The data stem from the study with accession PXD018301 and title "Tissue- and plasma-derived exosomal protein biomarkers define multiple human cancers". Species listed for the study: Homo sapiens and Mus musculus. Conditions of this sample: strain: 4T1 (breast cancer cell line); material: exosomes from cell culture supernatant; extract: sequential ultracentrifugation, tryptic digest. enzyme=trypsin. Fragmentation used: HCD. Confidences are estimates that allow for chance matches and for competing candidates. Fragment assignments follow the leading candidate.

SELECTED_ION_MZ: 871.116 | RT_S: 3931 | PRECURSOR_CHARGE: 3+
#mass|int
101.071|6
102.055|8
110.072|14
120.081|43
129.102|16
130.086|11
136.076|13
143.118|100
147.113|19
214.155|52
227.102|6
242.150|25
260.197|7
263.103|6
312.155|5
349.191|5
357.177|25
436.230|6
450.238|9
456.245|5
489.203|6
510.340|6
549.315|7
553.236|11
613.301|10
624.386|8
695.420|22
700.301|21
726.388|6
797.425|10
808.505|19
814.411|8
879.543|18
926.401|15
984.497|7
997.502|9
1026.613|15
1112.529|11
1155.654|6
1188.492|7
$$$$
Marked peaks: immonium E at 102.055 | immonium H at 110.072 | immonium F at 120.081 | y1-H2O at 129.102 | y1-NH3 at 130.086 | a1 at 143.118 | y1 at 147.113 | a2 at 214.155 | b2 at 242.150 | y2 at 260.197 | b3 at 357.177 | internal-LANH at 436.230 | b4 at 456.245 | y4 at 510.340 | y5 at 624.386 | y6 at 695.420 | y7 at 808.505 | y22+++ at 814.411 | y8 at 879.543 | b9 at 984.497 | y9 at 1026.613 | y10 at 1155.654
Leading candidate: (cam)-LADVDKDGLLDDEEFALANHLIK (70%)